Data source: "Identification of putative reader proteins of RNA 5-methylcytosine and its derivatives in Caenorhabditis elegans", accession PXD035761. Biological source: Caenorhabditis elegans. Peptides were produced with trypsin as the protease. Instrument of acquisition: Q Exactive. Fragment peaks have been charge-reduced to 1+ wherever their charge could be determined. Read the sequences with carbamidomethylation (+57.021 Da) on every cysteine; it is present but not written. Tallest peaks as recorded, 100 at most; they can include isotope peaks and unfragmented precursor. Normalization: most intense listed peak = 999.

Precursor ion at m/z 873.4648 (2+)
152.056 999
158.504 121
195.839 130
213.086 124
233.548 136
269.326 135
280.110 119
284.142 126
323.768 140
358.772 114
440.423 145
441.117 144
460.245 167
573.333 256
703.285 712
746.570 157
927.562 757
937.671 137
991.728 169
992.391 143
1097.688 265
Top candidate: WSPDYGLGALIISPTR - probable, 90%
Mods: none
Precursor error: +0.1 ppm
Explained intensity: 28%
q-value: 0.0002
Species: Caenorhabditis elegans
Order taken from the database: W1-Y5, G6-L7, G8-I11, S13-R16
Peak labels: 460.245 y4 | 573.333 y5 | 927.562 y9 | 1097.688 y11